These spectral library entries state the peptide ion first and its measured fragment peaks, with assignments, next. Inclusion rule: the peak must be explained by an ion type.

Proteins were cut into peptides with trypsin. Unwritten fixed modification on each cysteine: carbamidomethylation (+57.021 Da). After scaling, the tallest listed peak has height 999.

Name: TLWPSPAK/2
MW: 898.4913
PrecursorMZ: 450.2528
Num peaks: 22
70.066 24 immonium P
74.061 20 a1
84.081 12 immonium K-NH3
86.097 102 immonium L/I
129.102 36 y1-H2O
130.086 10 y1-NH3
147.113 48 y1
159.092 661 immonium W
187.144 999 a2
215.139 146 b2
218.150 24 y2
297.191 12 y3-H2O
300.170 19 int. LW
315.203 273 y3
334.673 146 y6-NH3++
343.188 45 y6++
353.182 21 int. PSPA
384.224 22 y4-H2O
402.235 94 y4
481.277 45 y5-H2O
499.287 379 y5
685.366 69 y6
Estimated confidence: 0.99

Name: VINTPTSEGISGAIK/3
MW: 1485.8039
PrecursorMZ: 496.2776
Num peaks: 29
129.102 655 y1-H2O
130.087 492 y1-NH3
143.118 298 int. GI-CO
147.113 720 y1
171.077 278 int. TS-H2O
171.113 157 int. GI
185.165 999 a2
188.103 59 int. NT-CO
189.087 152 int. TS
199.071 187 int. SE-H2O
199.109 86 int. TP
201.123 200 int. IS
213.159 276 b2
216.098 364 int. NT
217.083 150 int. SE
260.196 276 y2
327.203 73 b3
329.182 225 int. INT
388.255 215 y4
428.252 316 b4
475.288 951 y5
588.374 206 y6
645.395 965 y7
695.365 59 b7-H2O
756.425 156 y8-H2O
774.432 233 y8
843.446 76 y9-H2O
861.461 243 y9
962.510 68 y10
Estimated confidence: 0.99

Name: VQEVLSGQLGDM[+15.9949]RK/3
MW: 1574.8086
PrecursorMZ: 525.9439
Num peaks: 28
129.103 144 y1-H2O
147.113 86 y1
211.108 456 b2-NH3
228.134 579 b2
273.119 69 int. SGQ
339.166 468 b3-H2O
342.202 61 int. EVL
357.177 999 b3
386.252 71 y3-CH4SO
450.249 266 y3
460.736 60 y8++
504.252 230 y9++
558.305 258 y5-CH4SO
560.792 208 y10++
604.286 62 y5-H2O
610.326 195 y11++
622.302 267 y5
642.852 61 y12-CH4SO++
665.838 70 y12-H2O++
671.380 143 y6-CH4SO
674.853 276 y12++
730.368 159 y13-NH3++
735.384 205 y6
863.446 62 y7
920.463 168 y8
943.498 157 y9-CH4SO
1007.500 315 y9
1056.585 162 y10-CH4SO
Estimated confidence: 0.99